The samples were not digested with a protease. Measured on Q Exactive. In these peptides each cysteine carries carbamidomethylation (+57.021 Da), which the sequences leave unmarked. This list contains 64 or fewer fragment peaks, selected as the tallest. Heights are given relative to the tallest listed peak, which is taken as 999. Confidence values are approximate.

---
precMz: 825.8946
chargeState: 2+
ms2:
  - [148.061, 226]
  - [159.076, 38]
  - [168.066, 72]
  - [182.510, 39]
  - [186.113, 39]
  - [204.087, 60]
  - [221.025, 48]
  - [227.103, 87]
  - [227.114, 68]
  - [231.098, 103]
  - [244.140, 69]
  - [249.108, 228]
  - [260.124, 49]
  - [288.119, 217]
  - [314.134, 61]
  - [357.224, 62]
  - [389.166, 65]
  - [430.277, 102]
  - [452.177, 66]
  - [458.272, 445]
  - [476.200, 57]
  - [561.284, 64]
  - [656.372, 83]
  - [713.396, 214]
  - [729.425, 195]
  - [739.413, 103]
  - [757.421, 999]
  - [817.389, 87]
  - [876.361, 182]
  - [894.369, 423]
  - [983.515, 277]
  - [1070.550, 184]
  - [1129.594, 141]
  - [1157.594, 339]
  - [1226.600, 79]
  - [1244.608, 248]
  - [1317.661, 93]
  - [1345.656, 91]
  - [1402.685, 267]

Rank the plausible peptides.
SRLTPTTPESSSTGTE 0.99

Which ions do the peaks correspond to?
y1 = 148.061; y2 = 249.108; y9 = 894.369; b2 = 244.140; b3 = 357.224; b4 = 458.272; b6 = 656.372; b7 = 757.421; b9 = 983.515; b10 = 1070.550; b12 = 1244.608; b13 = 1345.656; b14 = 1402.685; y2-H2O = 231.098; y3-H2O = 288.119; y4-H2O = 389.166; y5-H2O = 476.200; y9-H2O = 876.361; b2-NH3 = 227.114; b7-H2O = 739.413; b12-H2O = 1226.600; a4 = 430.277; a7 = 729.425; a13 = 1317.661; prec-NH3++ = 817.389; int. TG = 159.076; int. PE = 227.103; int. TGT = 260.124; int. PES = 314.134

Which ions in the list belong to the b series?
b2, b3, b4, b6, b7, b9, b10, b12, b13 and b14.